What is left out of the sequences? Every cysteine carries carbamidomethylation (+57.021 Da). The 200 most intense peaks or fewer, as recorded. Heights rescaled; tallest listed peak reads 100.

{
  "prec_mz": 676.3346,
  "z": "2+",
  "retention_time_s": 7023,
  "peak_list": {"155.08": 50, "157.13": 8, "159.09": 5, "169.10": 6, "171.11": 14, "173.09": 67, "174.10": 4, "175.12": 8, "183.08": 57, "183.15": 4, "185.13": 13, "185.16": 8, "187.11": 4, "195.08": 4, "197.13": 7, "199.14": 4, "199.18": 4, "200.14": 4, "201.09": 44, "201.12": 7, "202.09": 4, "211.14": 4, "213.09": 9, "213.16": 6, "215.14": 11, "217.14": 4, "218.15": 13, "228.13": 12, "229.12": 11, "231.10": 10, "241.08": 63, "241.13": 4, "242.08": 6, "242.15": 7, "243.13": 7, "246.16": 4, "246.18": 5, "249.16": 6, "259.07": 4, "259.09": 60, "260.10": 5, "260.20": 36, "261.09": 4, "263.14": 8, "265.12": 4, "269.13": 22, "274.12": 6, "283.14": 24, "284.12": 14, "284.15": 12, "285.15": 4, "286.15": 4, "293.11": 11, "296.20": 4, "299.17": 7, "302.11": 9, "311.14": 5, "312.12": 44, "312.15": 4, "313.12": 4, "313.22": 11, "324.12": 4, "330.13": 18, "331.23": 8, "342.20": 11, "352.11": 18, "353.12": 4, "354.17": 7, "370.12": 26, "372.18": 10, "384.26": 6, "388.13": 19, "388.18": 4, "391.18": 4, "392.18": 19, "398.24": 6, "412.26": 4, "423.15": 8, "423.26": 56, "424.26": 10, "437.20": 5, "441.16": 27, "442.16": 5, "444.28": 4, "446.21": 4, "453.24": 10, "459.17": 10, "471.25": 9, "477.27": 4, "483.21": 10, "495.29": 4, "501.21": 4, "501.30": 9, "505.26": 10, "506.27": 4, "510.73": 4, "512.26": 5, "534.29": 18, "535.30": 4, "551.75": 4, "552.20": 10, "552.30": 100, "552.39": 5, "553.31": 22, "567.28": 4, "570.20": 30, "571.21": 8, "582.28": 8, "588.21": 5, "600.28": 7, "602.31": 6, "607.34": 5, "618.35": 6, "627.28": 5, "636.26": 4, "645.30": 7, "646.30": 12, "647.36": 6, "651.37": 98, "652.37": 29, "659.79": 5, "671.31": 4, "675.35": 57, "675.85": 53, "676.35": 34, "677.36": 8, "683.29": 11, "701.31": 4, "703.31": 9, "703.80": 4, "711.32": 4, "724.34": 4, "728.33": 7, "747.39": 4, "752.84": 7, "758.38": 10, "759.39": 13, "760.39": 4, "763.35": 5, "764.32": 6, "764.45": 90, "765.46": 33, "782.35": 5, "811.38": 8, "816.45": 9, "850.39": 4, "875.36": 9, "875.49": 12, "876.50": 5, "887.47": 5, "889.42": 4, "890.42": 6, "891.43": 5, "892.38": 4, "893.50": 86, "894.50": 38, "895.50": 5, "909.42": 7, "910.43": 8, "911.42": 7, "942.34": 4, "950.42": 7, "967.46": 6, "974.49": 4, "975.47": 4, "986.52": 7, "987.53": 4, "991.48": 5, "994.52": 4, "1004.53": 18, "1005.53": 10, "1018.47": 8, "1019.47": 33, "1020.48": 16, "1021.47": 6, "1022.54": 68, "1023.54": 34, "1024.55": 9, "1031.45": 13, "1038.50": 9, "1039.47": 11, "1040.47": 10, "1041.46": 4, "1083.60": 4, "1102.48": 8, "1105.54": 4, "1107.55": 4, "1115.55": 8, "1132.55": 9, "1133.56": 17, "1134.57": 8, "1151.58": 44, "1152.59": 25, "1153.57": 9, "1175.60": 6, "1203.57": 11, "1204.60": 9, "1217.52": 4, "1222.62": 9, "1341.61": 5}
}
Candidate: EAEEELVEYLK, 0.99
Mods: none; Formula: C60H94N12O23; Calculated monoisotopic mass: 1350.6555 Da; Mass error: -0.6 ppm; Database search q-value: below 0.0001; Precursor neutral mass: 1350.655 Da; Residues the ladder does not order: L10-K11
Ion assignments: 173.09 -> a2, 174.10 -> a2 iso1, 183.08 -> b2-H2O, 185.16 -> int(LV-CO), 201.09 -> b2, 201.12 -> int(VE-CO), 202.09 -> b2 iso1, 213.16 -> int(LV), 215.14 -> int(EL-CO), 229.12 -> int(VE), 231.10 -> int(EE-CO), 241.08 -> int(EE-H2O), 242.08 -> int(EE-H2O) iso1, 243.13 -> int(EL), 259.09 -> int(EE), 260.10 -> int(EE) iso1, 260.20 -> y2, 265.12 -> int(EY-CO), 293.11 -> int(EY), 312.12 -> b3-H2O, 313.12 -> b3-H2O iso1, 330.13 -> b3, 342.20 -> int(ELV), 354.17 -> int(EEL-H2O), 370.12 -> int(EEE-H2O), 372.18 -> int(EEL), 388.13 -> int(EEE), 392.18 -> int(VEY), 423.26 -> y3, 424.26 -> y3 iso1, 441.16 -> b4-H2O, 442.16 -> b4-H2O iso1, 459.17 -> b4, 471.25 -> int(EELV), 505.26 -> int(LVEY), 506.27 -> int(LVEY) iso1, 534.29 -> y4-H2O, 552.30 -> y4, 553.31 -> y4 iso1, 570.20 -> b5-H2O, 571.21 -> b5-H2O iso1, 588.21 -> b5, 651.37 -> y5, 652.37 -> y5 iso1, 683.29 -> b6-H2O, 701.31 -> b6, 764.45 -> y6, 765.46 -> y6 iso1, 782.35 -> b7-H2O, 875.49 -> y7-H2O, 876.50 -> y7-H2O iso1, 893.50 -> y7, 894.50 -> y7 iso1, 895.50 -> y7 iso2, 1004.53 -> y8-H2O, 1005.53 -> y8-H2O iso1, 1022.54 -> y8, 1023.54 -> y8 iso1, 1024.55 -> y8 iso2, 1133.56 -> y9-H2O, 1134.57 -> y9-H2O iso1, 1151.58 -> y9, 1152.59 -> y9 iso1, 1222.62 -> y10
Probable second peptide in the scan: GLGIAIVSTDAGVM[+15.9949]TDHEAR (3+, m/z 677.01): 171.11 -> b2, 175.12 -> y1, 228.13 -> b3, 246.16 -> y2, 412.26 -> b5, 512.26 -> y4, 627.28 -> y5, 728.33 -> y6, 875.36 -> y7, 1031.45 -> y9, 1217.52 -> y11

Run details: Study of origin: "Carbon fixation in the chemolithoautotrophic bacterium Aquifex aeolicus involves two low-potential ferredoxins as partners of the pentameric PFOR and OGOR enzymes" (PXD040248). Species sampled: Aquifex aeolicus. Peptides were produced with trypsin as the protease. Spectra were recorded on Q Exactive using HCD fragmentation.